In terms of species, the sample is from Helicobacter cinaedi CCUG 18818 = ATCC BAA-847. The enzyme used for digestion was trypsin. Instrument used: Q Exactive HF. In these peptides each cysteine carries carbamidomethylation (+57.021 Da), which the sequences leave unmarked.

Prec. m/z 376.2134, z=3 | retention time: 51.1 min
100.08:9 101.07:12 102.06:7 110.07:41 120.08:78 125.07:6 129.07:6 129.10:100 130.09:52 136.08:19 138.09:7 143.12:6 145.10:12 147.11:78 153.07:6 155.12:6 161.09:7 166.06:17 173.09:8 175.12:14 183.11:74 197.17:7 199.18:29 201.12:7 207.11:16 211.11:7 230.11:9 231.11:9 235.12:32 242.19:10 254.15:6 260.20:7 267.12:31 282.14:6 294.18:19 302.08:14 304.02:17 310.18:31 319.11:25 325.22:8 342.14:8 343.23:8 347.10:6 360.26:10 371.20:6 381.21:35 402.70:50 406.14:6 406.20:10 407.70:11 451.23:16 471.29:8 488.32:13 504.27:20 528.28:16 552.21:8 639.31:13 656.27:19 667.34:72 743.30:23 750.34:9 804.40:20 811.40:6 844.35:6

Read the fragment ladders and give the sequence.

The precursor ion at m/z 376.2134 carries charge 3+, so its neutral mass is 1125.618 Da.

In the y series, reading runs from the C-terminus and begins at water plus a proton (19.018):
y1 147.11: +128.09 = K
y2 294.18: +147.07 = F
y3 381.21: +87.03 = S
y4 528.28: +147.07 = F
From the last y ion up to MH+: 598.35 = residues left unassigned

b-ion ladder, read starting at the N-terminus, from a single proton (1.007):
b2 242.19: +241.18 = a gap that fits K + L/I (order open)
b3 343.23: +101.04 = T
b4 471.29: +128.06 = Q

Given the precursor mass, the b ion at 471.29 and the y ion at 528.28 break bonds that are 128.06 apart: Q

Partial sequence: <gap 241.18>TQQFSFK.

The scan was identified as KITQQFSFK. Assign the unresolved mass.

KI weighs 241.179, for the gap of 241.18.
The peptide's calculated mass is 1125.618 Da.

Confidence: 0.99
Interpreted peaks:
129.10	y1-H2O
120.08	F immonium
147.11	y1
130.09	y1-NH3
381.21	y3
294.18	y2
528.28	y4
639.31	y5-NH3
101.07	Q immonium
242.19	b2
471.29	b4
343.23	b3
325.22	b3-H2O